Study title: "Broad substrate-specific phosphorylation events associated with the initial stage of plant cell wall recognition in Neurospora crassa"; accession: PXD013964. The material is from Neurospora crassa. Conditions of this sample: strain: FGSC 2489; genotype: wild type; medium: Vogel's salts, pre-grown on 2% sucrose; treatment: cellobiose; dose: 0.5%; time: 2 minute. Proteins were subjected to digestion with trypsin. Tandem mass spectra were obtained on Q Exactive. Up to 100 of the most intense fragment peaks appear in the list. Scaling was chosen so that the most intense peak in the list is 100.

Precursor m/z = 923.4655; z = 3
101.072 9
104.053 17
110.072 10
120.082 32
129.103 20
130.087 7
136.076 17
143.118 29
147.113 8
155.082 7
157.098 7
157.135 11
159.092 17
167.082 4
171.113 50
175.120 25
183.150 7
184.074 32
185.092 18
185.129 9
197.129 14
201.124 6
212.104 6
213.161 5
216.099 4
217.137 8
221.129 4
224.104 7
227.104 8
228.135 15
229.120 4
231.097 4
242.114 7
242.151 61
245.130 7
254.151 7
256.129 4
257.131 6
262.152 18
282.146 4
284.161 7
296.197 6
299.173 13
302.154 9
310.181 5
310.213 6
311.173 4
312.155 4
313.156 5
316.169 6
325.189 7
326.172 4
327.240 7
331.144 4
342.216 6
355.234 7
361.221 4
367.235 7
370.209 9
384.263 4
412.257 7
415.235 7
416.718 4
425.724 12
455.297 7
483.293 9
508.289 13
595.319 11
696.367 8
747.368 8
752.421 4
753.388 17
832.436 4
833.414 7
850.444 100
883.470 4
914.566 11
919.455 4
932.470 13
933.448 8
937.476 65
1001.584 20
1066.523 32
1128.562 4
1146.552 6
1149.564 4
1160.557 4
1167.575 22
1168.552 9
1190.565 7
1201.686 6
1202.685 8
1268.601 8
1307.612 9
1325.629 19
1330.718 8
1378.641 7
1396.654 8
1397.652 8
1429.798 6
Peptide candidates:
1. GLALGASTVMMGGLLAGTTESPGTSFVSR - very strong, 99%
Monoisotopic mass: 2767.3885 Da
Error: -5.0 ppm
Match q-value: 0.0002
Protein match: Inosine-5'-monophosphate dehydrogenase (NCU03117, Q7SFX7)
Protein's organism: Neurospora crassa
Order not fixed by the main ion series: G1-L2, S7-G13
Matched peaks: 175.120 y(1)+, 262.152 y(2)+, 361.221 y(3)+, 508.289 y(4)+, 595.319 y(5)+, 696.367 y(6)+, 753.388 y(7)+, 850.444 y(8)+, 425.724 y(8)++, 937.476 y(9)+, 1066.523 y(10)+, 1167.575 y(11)+, 1268.601 y(12)+, 1325.629 y(13)+, 1396.654 y(14)+, 171.113 b(2)+, 242.151 b(3)+, 355.234 b(4)+, 412.257 b(5)+, 483.293 b(6)+, 1146.552 b(13)+, 832.436 y(8)-H2O+, 833.414 y(8)-NH3+, 416.718 y(8)-H2O++, 919.455 y(9)-H2O+, 1149.564 y(11)-H2O+, 1307.612 y(13)-H2O+, 1378.641 y(14)-H2O+, 752.421 b(9)-H2O+, 883.470 b(10)-H2O+, 1128.562 b(13)-H2O+, 143.118 a(2)+, 327.240 a(4)+, 384.263 a(5)+, 455.297 a(6)+, 155.082 int. PG, 157.098 int. SP-CO, 157.135 int. LA-CO, 167.082 int. SP-H2O, 185.092 int. SP, 185.129 int. LA, 201.124 int. TV, 216.099 int. GAS, 224.104 int. SPG-H2O, 228.135 int. GGL, 231.097 int. TE, 242.114 int. SPG, 256.129 int. PGT, 104.053 M immonium, 120.082 F immonium, 1397.652 y(14)+ isotope